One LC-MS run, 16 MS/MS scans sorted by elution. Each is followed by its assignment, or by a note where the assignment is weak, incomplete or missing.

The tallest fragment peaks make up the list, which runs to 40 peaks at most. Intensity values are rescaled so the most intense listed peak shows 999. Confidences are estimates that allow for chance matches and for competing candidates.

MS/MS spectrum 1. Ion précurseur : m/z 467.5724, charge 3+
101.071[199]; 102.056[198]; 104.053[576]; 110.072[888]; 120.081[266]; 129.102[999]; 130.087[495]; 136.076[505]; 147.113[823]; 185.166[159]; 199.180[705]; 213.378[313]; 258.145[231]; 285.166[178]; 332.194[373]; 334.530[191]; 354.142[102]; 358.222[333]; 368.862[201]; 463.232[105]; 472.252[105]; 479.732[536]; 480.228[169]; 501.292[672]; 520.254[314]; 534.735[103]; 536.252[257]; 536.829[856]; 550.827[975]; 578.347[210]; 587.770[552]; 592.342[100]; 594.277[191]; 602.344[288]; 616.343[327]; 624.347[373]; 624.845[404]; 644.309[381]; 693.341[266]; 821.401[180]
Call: LLSEHQVTSSGDK, probability 99%
Error: +0.7 ppm
Explained peaks: 147.11 y1 | 594.28 y6 | 693.34 y7 | 821.40 y8 | 479.73 y9++ | 587.77 y11++ | 644.31 y12++ | 129.10 y1-H2O | 130.09 y1-NH3 | 199.18 a2 | 354.14 internal SEH | 101.07 imm Q | 102.06 imm E | 110.07 imm H

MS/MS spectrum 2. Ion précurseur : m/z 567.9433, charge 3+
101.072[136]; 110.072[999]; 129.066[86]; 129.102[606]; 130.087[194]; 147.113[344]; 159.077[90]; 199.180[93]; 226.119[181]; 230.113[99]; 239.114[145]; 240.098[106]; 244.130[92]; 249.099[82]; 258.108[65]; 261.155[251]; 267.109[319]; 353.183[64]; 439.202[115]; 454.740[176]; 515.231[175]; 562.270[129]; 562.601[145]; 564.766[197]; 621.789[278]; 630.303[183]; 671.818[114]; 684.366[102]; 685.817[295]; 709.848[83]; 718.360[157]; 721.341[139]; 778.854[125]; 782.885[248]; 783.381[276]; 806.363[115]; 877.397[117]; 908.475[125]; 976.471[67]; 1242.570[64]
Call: HEQMFREAVNQANK, probability 99%
Error: +1.6 ppm
Explained peaks: 147.11 y1 | 261.16 y2 | 718.36 y12++ | 782.89 y13++ | 267.11 b2 | 515.23 b8++ | 564.77 b9++ | 1242.57 b10 | 621.79 b10++ | 685.82 b11++ | 721.34 b12++ | 129.10 y1-H2O | 130.09 y1-NH3 | 244.13 y2-NH3 | 709.85 y12-NH3++ | 249.10 b2-H2O | 239.11 a2 | 562.27 precursor-NH3+++ | 230.11 internal EQ-CO | 240.10 internal EQ-H2O | 258.11 internal EQ | 101.07 imm Q | 110.07 imm H | 562.60 precursor-NH3+++ isotope | 783.38 y13++ isotope

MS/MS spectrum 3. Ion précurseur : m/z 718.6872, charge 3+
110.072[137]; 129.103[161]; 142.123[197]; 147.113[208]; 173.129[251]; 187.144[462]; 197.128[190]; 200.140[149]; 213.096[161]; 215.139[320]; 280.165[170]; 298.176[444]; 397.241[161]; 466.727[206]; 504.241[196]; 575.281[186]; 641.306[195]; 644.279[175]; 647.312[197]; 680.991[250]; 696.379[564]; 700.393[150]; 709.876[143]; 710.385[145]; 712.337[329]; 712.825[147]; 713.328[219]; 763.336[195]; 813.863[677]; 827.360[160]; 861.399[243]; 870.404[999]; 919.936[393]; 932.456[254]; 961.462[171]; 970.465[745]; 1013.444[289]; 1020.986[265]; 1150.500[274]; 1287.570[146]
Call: LTTVLTTHHHWDHAGGNEK, probability 99%
Error: -0.2 ppm
Explained peaks: 147.11 y1 | 504.24 y5 | 575.28 y6 | 712.34 y7 | 827.36 y8 | 1013.44 y9 | 1150.50 y10 | 1287.57 y11 | 644.28 y11++ | 712.83 y12++ | 763.34 y13++ | 813.86 y14++ | 870.40 y15++ | 919.94 y16++ | 970.47 y17++ | 647.31 y17+++ | 1020.99 y18++ | 680.99 y18+++ | 215.14 b2 | 129.10 y1-H2O | 861.40 y15-H2O++ | 961.46 y17-H2O++ | 197.13 b2-H2O | 298.18 b3-H2O | 397.24 b4-H2O | 187.14 a2 | 110.07 imm H | 713.33 y12++ isotope

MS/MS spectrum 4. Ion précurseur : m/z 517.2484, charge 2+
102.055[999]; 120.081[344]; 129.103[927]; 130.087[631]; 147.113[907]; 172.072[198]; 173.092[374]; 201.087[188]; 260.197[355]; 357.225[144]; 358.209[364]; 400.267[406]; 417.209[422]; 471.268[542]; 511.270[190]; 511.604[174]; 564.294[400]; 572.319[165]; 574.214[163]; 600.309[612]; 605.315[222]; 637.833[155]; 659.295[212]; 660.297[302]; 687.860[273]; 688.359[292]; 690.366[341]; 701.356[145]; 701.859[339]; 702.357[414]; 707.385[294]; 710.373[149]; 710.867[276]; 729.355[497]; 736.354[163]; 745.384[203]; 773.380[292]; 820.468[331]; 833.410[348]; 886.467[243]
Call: AEPMTEDLK, probability 99%
Error: +2.4 ppm
Explained peaks: 147.11 y1 | 260.20 y2 | 605.32 y5 | 736.35 y6 | 833.41 y7 | 417.21 y7++ | 201.09 b2 | 129.10 y1-H2O | 130.09 y1-NH3 | 173.09 a2 | 102.06 imm E

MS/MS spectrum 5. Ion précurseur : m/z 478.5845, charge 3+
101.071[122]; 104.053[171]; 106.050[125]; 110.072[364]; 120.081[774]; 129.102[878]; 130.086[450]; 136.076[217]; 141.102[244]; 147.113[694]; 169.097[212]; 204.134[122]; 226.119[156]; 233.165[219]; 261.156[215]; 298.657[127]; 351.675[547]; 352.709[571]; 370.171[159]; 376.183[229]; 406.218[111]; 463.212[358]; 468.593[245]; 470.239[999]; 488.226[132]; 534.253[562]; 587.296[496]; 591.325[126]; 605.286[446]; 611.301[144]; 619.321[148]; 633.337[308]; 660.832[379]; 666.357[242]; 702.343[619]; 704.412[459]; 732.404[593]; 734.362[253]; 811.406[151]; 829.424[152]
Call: LFERSVPAASGGDK, probability 99%
Error: +0.4 ppm
Explained peaks: 147.11 y1 | 376.18 y4 | 463.21 y5 | 534.25 y6 | 605.29 y7 | 702.34 y8 | 351.68 y8++ | 587.30 y12++ | 660.83 y13++ | 261.16 b2 | 633.34 b5 | 732.40 b6 | 129.10 y1-H2O | 130.09 y1-NH3 | 233.17 a2 | 704.41 a6 | 141.10 internal PA-CO | 169.10 internal PA | 120.08 imm F

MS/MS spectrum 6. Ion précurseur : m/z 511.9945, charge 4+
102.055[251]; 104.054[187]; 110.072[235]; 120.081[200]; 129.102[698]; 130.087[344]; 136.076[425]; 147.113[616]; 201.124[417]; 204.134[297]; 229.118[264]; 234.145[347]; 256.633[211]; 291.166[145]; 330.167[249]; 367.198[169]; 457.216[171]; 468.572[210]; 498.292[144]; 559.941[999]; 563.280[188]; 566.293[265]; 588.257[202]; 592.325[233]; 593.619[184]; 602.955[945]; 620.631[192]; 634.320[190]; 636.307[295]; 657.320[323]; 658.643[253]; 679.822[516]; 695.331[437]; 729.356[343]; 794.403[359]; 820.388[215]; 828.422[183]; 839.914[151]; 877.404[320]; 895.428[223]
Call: ANDRMVSGAYRQEFGESK, probability 90%
Error: +2.8 ppm
Explained peaks: 147.11 y1 | 234.15 y2 | 636.31 y11++ | 679.82 y12++ | 729.36 y13++ | 620.63 y16+++ | 658.64 y17+++ | 457.22 b4 | 588.26 b5 | 129.10 y1-H2O | 130.09 y1-NH3 | 102.06 imm E | 104.05 imm M | 120.08 imm F | 136.08 imm Y

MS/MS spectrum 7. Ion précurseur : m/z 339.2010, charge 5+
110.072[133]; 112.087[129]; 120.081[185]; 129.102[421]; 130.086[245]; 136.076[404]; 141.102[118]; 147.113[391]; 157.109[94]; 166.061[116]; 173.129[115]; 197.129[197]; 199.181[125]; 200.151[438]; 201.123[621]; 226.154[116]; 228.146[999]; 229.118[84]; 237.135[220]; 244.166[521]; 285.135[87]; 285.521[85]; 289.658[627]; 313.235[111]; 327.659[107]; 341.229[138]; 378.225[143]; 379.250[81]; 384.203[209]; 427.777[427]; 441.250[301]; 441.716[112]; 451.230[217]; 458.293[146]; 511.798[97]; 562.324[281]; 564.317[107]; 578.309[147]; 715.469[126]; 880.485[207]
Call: RALDLTMRHQILPK, probability 90%
Error: +1.3 ppm
Explained peaks: 147.11 y1 | 244.17 y2 | 511.80 y8++ | 562.32 y9++ | 228.15 b2 | 341.23 b3 | 129.10 y1-H2O | 130.09 y1-NH3 | 226.15 y2-H2O | 200.15 a2 | 313.24 a3 | 110.07 imm H | 112.09 imm R-NH3

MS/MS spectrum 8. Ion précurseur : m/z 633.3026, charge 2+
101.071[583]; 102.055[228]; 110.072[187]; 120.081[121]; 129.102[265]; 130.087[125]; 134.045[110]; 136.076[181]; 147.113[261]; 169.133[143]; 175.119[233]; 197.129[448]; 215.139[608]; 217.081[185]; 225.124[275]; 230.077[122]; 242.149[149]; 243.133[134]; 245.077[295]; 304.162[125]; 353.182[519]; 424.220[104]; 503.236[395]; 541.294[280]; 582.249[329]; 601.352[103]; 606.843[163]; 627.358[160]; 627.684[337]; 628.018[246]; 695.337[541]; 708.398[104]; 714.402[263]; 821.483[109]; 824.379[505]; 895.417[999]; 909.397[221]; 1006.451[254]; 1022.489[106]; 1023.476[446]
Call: ELQAEIRYED, probability 99%
Error: -2.3 ppm
Explained peaks: 134.05 y1 | 582.25 y4 | 695.34 y5 | 824.38 y6 | 895.42 y7 | 1023.48 y8 | 243.13 b2 | 245.08 y2-H2O | 1006.45 y8-NH3 | 503.24 y8-H2O++ | 225.12 b2-H2O | 353.18 b3-H2O | 424.22 b4-H2O | 102.06 a1 | 215.14 a2 | 242.15 internal LQ | 101.07 imm Q | 136.08 imm Y

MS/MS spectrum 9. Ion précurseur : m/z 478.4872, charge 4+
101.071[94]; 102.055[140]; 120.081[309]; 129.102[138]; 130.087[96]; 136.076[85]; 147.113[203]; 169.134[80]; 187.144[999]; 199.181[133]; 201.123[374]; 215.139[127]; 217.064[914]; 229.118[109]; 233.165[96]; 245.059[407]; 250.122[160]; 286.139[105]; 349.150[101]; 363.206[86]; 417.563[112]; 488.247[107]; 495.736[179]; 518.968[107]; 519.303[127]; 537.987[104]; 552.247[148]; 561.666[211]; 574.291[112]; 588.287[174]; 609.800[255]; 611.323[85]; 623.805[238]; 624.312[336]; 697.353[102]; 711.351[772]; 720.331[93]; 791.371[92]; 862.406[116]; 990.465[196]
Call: YPRREYYFAITM[+15.9949]ER, probability 60% / none of these, probability 40%
Explained peaks: 552.25 y4 | 588.29 b8++ | 623.81 b9++ | 488.25 y4-CH4SO | 102.06 imm E | 120.08 imm F | 136.08 imm Y | 624.31 b9++ isotope
Likely also present: TIDLGAAAHYTGDK, 3+, precursor 478.24. Ions: 147.11 y1 | 215.14 b2 | 720.33 y6 | 791.37 y7 | 862.41 y8 | 990.47 y10

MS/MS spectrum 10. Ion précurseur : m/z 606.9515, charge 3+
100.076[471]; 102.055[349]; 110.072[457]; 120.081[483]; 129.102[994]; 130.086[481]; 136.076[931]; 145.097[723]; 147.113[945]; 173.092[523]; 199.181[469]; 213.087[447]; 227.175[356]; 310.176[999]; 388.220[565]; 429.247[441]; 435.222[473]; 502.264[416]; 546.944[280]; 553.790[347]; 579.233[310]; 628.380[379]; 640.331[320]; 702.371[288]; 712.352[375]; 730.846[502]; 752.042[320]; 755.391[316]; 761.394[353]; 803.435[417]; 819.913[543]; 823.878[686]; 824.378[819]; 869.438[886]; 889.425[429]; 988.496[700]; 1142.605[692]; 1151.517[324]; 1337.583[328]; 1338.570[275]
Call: ATGEGFVEFRNDADYK, probability 90%
Error: +5.8 ppm
Explained peaks: 147.11 y1 | 310.18 y2 | 730.85 y12++ | 823.88 y14++ | 173.09 b2 | 129.10 y1-H2O | 130.09 y1-NH3 | 145.10 a2 | 102.06 imm E | 120.08 imm F | 136.08 imm Y | 824.38 y14++ isotope

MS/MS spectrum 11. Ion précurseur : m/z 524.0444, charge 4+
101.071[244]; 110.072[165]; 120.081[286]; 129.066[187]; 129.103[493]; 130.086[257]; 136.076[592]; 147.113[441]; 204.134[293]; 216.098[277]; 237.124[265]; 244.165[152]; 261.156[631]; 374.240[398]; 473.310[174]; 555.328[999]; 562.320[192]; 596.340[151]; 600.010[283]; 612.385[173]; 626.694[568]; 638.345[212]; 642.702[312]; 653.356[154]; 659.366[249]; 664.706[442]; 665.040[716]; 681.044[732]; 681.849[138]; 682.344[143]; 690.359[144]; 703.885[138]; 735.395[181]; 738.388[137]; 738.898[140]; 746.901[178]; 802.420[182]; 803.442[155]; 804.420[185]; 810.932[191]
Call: TNVDPTRRYLYLQVLGGK, probability 99%
Error: +2.7 ppm
Explained peaks: 147.11 y1 | 204.13 y2 | 261.16 y3 | 374.24 y4 | 473.31 y5 | 555.33 y14+++ | 626.69 y16+++ | 664.71 y17+++ | 216.10 b2 | 690.36 b11++ | 746.90 b12++ | 810.93 b13++ | 129.10 y1-H2O | 130.09 y1-NH3 | 681.85 b11-NH3++ | 738.39 b12-NH3++ | 802.42 b13-NH3++ | 101.07 imm Q | 136.08 imm Y | 665.04 y17+++ isotope | 682.34 b11-NH3++ isotope

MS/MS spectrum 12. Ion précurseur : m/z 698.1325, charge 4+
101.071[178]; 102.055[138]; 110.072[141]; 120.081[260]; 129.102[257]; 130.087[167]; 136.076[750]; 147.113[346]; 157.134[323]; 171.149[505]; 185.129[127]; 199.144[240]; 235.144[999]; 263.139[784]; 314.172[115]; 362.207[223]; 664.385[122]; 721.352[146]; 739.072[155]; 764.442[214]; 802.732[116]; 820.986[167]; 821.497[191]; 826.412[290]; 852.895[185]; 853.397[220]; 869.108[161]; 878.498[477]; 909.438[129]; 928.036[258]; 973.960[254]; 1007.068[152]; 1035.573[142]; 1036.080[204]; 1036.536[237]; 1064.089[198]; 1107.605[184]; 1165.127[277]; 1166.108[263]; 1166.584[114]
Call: YVVVDSGGGTVDLTVHQIRLPEGHLK, probability 99%
Error: +4.9 ppm
Explained peaks: 147.11 y1 | 664.39 y11++ | 764.44 y13++ | 820.99 y14++ | 878.50 y15++ | 928.04 y16++ | 1007.07 y18++ | 1035.57 y19++ | 1064.09 y20++ | 1107.61 y21++ | 1165.13 y22++ | 263.14 b2 | 362.21 b3 | 129.10 y1-H2O | 130.09 y1-NH3 | 235.14 a2 | 171.15 internal VV-CO | 199.14 internal VV | 314.17 internal VVD | 101.07 imm Q | 102.06 imm E | 110.07 imm H | 136.08 imm Y | 1036.08 y19++ isotope

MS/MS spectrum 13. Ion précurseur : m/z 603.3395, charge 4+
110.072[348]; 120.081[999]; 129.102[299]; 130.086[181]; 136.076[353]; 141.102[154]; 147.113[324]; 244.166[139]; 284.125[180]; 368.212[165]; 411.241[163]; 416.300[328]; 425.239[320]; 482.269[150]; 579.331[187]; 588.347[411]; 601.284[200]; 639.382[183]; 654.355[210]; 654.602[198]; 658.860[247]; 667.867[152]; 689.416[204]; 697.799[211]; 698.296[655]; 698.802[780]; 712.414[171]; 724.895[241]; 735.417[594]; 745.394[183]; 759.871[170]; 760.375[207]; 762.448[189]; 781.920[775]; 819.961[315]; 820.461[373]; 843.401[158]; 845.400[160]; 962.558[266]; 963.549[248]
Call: VRAGAVGTHLPTSSLDIFGDLRK, probability 90%
Error: +6.7 ppm
Explained peaks: 147.11 y1 | 416.30 y3 | 588.35 y5 | 735.42 y6 | 368.21 y6++ | 482.27 y8++ | 724.90 y13++ | 712.41 b8 | 425.24 b9++ | 962.56 b10 | 667.87 b14++ | 781.92 b16++ | 129.10 y1-H2O | 130.09 y1-NH3 | 120.08 b2-NH3++ | 658.86 b14-H2O++ | 601.28 internal PTSSLD | 110.07 imm H

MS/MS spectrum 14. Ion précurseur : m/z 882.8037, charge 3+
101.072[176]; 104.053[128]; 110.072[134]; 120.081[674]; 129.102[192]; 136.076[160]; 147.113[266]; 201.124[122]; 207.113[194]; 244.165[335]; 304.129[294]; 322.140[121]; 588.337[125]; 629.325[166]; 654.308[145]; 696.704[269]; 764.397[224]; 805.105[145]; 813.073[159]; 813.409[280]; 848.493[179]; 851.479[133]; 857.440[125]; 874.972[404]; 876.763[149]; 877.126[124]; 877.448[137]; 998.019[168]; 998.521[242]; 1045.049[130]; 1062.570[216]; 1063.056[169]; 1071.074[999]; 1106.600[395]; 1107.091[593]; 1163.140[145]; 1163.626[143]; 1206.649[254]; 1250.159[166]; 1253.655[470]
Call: FSSLAPDLDRLNELGYRLPLNDK, probability 90%
Error: +3.0 ppm
Explained peaks: 147.11 y1 | 1071.07 y18++ | 1106.60 y19++ | 1163.14 y20++ | 1206.65 y21++ | 1250.16 y22++ | 322.14 b3 | 129.10 y1-H2O | 304.13 b3-H2O | 813.41 b8-H2O | 207.11 a2 | 877.13 precursor-NH3+++ | 201.12 internal SL | 120.08 imm F | 136.08 imm Y

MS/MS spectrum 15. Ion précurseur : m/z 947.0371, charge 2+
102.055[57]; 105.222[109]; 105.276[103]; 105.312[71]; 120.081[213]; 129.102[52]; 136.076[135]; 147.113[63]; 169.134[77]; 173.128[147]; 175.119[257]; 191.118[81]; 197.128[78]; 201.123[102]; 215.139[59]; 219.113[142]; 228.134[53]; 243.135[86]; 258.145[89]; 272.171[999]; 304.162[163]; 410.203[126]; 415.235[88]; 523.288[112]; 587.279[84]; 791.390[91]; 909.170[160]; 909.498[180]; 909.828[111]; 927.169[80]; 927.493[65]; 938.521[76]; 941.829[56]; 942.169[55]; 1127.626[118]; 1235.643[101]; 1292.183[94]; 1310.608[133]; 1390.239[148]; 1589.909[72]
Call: [-17.0265]-QAVQILQQVTVRLEER, probability 90%
Error: +6.2 ppm
Explained peaks: 175.12 y1 | 304.16 y2 | 410.20 b4 | 523.29 b5 | 1589.91 b14 | 938.52 precursor-NH3++ | 102.06 imm E

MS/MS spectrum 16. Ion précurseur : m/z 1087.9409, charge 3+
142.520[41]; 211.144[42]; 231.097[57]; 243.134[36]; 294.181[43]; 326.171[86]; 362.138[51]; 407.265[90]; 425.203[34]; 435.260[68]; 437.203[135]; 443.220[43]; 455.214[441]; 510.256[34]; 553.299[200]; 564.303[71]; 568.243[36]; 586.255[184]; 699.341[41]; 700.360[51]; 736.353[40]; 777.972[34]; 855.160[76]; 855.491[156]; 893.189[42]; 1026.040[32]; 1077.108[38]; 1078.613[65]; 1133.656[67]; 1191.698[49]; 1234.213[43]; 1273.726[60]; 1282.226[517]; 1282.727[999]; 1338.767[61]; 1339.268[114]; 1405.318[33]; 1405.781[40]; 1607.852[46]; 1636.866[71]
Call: [-17.0265]-QLTEMLPSILNQLGADSLTSLRRLAEALPK, probability 60% / none of these, probability 40%
Explained peaks: 777.97 y14++ | 1077.11 y20++ | 1133.66 y21++ | 1282.23 y24++ | 1338.77 y25++ | 326.17 b3 | 455.21 b4 | 586.26 b5 | 699.34 b6 | 1273.73 y24-NH3++ | 437.20 b4-H2O | 568.24 b5-H2O | 362.14 internal TEM | 1282.73 y24++ isotope | 1339.27 y25++ isotope

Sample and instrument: Sample species: Mus musculus. The sample: strain: C57BL/10J; extract: SDS lysate, MED FASP LysC and trypsin digest. Protein cleavage by trypsin. Mass spectrometer: Q Exactive HF. Fragmentation method: HCD.